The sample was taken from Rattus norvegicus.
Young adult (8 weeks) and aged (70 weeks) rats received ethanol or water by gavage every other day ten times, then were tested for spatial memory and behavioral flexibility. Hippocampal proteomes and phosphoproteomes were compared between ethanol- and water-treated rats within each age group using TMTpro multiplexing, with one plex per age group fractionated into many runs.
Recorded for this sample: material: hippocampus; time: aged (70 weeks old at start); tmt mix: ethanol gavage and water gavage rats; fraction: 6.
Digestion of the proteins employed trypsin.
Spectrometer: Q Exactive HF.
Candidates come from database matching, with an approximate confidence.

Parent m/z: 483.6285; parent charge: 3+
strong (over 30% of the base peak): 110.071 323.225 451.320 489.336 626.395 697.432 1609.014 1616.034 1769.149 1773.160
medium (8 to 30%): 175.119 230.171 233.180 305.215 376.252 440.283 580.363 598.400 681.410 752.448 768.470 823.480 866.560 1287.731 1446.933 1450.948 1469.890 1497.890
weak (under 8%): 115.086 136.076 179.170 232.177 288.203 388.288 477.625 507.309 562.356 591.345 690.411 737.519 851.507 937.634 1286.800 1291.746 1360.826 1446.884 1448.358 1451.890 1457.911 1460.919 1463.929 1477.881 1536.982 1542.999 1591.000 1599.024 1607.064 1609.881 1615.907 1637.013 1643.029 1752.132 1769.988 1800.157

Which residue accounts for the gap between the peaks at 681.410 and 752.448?
The gap amounts to 71.038; the matching residue is alanine (A) at residue mass 71.037.

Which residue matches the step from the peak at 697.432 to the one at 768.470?
A gap of 71.038 fits alanine (A), residue mass 71.037.

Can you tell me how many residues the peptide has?
It has 8 residues.

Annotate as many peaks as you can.
y(1) +K[+304.2071] at 451.320, y(2) +E at 580.363, y(3) +T at 681.410, y(4) +A at 752.448, y(5) +A at 823.480, b(1) +[+304.2071]-A at 376.252, b(2) +L at 489.336, b(3) +H at 626.395, b(4) +A at 697.432, b(5) +A at 768.470, y(2)-H2O at 562.356, b(6)-H2O at 851.507, a(3) at 598.400, prec-H2O+++ at 477.625, immonium H at 110.071, cleaved tag at 305.215

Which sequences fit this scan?
[+304.2071]-ALHAATEK[+304.2071], probability 0.99

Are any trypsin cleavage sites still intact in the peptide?
No missed cleavages.

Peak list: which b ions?
b1, b2, b3, b4 and b5.

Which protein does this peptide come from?
CAP-Gly domain-containing linker protein 1 (Clip1, Q9JK25), residues 578 to 585; number of other genes with the same peptide: 1.

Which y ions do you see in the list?
y1, y2, y3, y4 and y5.